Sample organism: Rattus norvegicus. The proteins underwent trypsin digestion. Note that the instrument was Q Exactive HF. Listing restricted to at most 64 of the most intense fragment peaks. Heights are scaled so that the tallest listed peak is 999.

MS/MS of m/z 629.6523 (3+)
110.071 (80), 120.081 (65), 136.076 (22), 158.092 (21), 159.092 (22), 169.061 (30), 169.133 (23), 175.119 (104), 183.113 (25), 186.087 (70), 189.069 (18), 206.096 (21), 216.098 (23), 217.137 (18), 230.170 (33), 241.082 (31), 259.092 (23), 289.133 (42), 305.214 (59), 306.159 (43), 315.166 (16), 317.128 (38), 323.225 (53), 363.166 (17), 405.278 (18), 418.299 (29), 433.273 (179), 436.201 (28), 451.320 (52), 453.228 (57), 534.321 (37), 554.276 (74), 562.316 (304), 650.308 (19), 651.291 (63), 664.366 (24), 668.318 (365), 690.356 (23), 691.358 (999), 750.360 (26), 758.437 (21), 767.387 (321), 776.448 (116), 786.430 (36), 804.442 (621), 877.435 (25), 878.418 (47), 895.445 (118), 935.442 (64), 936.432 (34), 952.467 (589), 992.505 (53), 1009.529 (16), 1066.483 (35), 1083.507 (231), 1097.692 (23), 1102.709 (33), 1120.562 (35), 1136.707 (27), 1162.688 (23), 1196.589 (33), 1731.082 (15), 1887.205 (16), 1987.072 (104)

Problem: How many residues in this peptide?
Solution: 13 residues long.

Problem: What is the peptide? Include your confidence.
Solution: (tmtpro)-QEELMGQVNTFMR, probability 0.99

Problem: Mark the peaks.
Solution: {"imm F": 120.081, "y1-NH3": 158.092, "y1": 175.119, "int GQ": 186.087, "int MG": 189.069, "int NT": 216.098, "int EE-H2O": 241.082, "int EE": 259.092, "y2-NH3": 289.133, "tag ion": 305.214, "y2": 306.159, "int VNT": 315.166, "int MGQ": 317.128, "int NTF": 363.166, "a1": 405.278, "b1": 433.273, "y3-NH3": 436.201, "y3": 453.228, "a2": 534.321, "y4": 554.276, "b2": 562.316, "y5-H2O": 650.308, "y5-NH3": 651.291, "y5": 668.318, "b3": 691.358, "y6-NH3": 750.360, "y6": 767.387, "a4": 776.448, "b4-H2O": 786.430, "b4": 804.442, "y7-H2O": 877.435, "y7-NH3": 878.418, "y7": 895.445, "y8-NH3": 935.442, "y8": 952.467, "b6": 992.505, "y9-NH3": 1066.483, "y9": 1083.507, "b7": 1120.562, "y10": 1196.589}

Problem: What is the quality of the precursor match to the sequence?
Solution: Theory gives m/z 629.6523; the error is then 0.0 ppm.

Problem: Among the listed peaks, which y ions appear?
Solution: y1, y2, y3, y4, y5, y6, y7, y8, y9 and y10.

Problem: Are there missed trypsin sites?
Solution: None present.

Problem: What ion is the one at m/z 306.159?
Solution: m/z 306.159 is y2: the last 2 residues (MR), charge 1+.